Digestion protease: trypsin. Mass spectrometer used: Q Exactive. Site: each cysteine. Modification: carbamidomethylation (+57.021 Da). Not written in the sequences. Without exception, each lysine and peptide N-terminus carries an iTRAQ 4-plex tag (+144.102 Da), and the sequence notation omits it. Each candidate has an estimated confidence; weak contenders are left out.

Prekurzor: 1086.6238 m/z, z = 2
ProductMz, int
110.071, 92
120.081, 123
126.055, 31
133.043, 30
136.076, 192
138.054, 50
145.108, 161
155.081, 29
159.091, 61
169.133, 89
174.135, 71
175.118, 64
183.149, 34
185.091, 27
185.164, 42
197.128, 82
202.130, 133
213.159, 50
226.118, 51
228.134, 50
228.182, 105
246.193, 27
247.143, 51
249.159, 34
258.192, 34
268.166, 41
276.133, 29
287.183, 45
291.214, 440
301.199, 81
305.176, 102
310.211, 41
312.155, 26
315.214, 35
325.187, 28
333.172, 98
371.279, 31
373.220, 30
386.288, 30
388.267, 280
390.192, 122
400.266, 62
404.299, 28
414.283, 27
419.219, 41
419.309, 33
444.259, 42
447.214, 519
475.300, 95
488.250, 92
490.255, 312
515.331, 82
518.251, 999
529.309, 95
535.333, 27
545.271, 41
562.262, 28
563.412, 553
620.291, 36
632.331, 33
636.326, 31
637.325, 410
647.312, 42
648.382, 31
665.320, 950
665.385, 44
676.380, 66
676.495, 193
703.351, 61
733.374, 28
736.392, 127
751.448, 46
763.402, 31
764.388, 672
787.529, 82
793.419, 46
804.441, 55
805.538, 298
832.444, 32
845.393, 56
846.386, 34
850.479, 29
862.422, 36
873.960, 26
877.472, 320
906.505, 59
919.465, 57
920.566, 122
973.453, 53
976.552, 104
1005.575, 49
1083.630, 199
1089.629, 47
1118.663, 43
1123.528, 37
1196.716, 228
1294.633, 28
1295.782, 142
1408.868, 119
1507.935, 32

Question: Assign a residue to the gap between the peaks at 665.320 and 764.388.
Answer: A difference of 99.068 is observed; it matches valine (V), residue mass 99.068.

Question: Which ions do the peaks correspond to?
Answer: 120.08 imm F, 136.08 imm Y, 145.11 whole tag, 174.14 a1+, 185.16 int VL-CO, 202.13 b1+, 213.16 int VL, 247.14 int FV, 276.13 int GAF, 291.21 y1+, 305.18 a2+, 333.17 b2+, 386.29 int IK, 390.19 b3+, 419.22 a4+, 447.21 b4+, 490.26 a5+, 515.33 int EIK, 518.25 b5+, 563.41 y2+, 637.33 a6+, 647.31 b6-H2O+, 665.32 b6+, 676.50 y3+, 736.39 a7+, 764.39 b7+, 787.53 y4-H2O+, 805.54 y4+, 877.47 b8+, 920.57 y5+, 1083.63 y6+, 1089.63 b10+, 1196.72 y7+, 1295.78 y8+, 1408.87 y9+, 1507.94 y10+

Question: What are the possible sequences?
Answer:
1) GMGGAFVLVLYDEIKK, 99%

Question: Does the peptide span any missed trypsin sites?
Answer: Yes, 1: after K15.

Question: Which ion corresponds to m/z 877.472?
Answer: m/z 877.472 is identified as b8+, representing the first 8 residues (GMGGAFVL), charge 1+.

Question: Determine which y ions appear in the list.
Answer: y1, y2, y3, y4, y5, y6, y7, y8, y9 and y10.